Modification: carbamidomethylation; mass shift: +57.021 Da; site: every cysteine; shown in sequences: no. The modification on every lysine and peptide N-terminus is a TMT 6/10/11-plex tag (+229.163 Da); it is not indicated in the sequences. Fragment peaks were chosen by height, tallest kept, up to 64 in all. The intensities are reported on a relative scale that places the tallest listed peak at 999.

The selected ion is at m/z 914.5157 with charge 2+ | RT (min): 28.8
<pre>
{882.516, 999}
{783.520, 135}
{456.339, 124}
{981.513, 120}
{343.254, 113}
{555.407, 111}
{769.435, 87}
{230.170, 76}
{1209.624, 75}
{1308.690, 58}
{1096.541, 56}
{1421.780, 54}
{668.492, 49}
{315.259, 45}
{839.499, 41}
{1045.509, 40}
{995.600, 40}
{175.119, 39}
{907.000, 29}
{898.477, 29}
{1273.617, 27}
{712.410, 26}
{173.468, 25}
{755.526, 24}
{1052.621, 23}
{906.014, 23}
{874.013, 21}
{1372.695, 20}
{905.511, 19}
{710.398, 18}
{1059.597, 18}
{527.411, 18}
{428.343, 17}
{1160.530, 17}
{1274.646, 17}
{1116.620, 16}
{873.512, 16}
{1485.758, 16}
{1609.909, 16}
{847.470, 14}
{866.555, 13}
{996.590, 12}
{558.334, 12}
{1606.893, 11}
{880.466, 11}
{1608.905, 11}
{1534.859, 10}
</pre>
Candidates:
* LLVLDM(ox)EGPGGGAVVR | 0.99
PTMs: oxidation on M6
Calculated monoisotopic mass: 1827.0127 Da
Share of listed intensity explained: 91%
Order taken from the database: P9-G10, G11-V15
Labelled peaks: [(175.119, "y1"), (230.170, "whole tag"), (315.259, "a1"), (343.254, "b1"), (428.343, "a2"), (456.339, "b2"), (527.411, "a3"), (555.407, "b3"), (558.334, "y6"), (668.492, "b4"), (712.410, "y8"), (755.526, "a5"), (769.435, "y9"), (783.520, "b5"), (866.555, "b6-CH4SO"), (880.466, "y10-H2O"), (882.516, "p-CH4SO²⁺"), (898.477, "y10"), (905.511, "p-H2O²⁺"), (906.014, "p-H2O²⁺ isotope"), (981.513, "y11-CH4SO"), (995.600, "b7-CH4SO"), (1045.509, "y11"), (1052.621, "b8-CH4SO"), (1059.597, "b7"), (1096.541, "y12-CH4SO"), (1116.620, "b8"), (1160.530, "y12"), (1209.624, "y13-CH4SO"), (1273.617, "y13"), (1308.690, "y14-CH4SO"), (1372.695, "y14"), (1421.780, "y15-CH4SO")]

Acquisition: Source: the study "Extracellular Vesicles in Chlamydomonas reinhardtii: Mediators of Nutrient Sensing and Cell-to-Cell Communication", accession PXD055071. Sample source (organism): Chlamydomonas reinhardtii. Experimental condition: material: extracellular vesicles from culture medium. Digestion: trypsin. Spectra were recorded on Orbitrap Fusion using HCD fragmentation.